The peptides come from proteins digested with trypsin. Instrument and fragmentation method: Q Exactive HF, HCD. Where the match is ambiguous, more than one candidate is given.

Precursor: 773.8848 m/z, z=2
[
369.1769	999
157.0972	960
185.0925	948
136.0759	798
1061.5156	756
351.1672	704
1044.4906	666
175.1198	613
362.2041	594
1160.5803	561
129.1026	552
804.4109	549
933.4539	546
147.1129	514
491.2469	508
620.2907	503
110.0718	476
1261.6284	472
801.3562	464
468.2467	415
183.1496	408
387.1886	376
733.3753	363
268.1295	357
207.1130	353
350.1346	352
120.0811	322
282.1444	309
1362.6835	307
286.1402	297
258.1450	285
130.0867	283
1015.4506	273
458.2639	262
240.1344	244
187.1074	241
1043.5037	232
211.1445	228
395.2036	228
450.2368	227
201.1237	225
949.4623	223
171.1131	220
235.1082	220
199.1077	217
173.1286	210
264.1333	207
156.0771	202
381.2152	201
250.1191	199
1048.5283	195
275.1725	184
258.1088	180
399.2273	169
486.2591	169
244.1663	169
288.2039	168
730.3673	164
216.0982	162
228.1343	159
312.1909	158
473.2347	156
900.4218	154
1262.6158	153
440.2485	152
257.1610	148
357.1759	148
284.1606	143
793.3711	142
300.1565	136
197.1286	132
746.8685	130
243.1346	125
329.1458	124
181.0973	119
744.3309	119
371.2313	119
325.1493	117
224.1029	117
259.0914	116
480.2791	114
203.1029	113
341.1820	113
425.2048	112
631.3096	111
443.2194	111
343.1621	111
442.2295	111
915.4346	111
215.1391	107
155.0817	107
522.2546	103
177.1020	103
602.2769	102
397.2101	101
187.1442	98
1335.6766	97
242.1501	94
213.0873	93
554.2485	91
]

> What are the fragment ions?
129.1026 y1-H2O | 130.0867 y1-NH3 | 147.1129 y1 | 157.0972 a2 | 171.1131 internal PT-CO | 173.1286 internal TV-CO | 181.0973 internal PT-H2O | 185.0925 b2 | 199.1077 internal PT | 201.1237 internal TV | 203.1029 internal TT | 215.1391 internal LE-CO | 216.0982 internal SQ | 228.1343 internal VQ | 243.1346 internal LE | 257.1610 y2-H2O | 258.1088 internal QE | 258.1450 a3 | 259.0914 internal EE | 268.1295 b3-H2O | 275.1725 y2 | 282.1444 internal PTT-H2O | 286.1402 b3 | 300.1565 internal PTT | 329.1458 internal QEA | 357.1759 internal VQE | 362.2041 y3 | 369.1769 b4-H2O | 387.1886 b4 | 399.2273 internal PTTV | 442.2295 internal QEAL | 458.2639 a5 | 468.2467 b5-H2O | 473.2347 y4-H2O | 486.2591 b5 | 491.2469 y4 | 522.2546 y9-H2O(2+) | 602.2769 y5-H2O | 620.2907 y5 | 730.3673 y13(2+) | 733.3753 y6 | 804.4109 y7 | 933.4539 y8 | 1043.5037 y9-H2O | 1044.4906 y9-NH3 | 1061.5156 y9 | 1160.5803 y10 | 1261.6284 y11 | 1362.6835 y12

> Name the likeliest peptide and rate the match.
SPTTVQEALEESQK
Confidence: firm
Also possible: none in contention

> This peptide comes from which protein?
SEC7 domain-containing protein (agef-1, G5EFH7, Caenorhabditis elegans), residues 1573 to 1586.

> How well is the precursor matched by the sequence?
The computed m/z is 773.8834; the error is therefore +1.8 ppm.

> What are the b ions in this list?
b2, b3, b4 and b5.

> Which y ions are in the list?
y1, y2, y3, y4, y5, y6, y7, y8, y9, y10, y11, y12 and y13.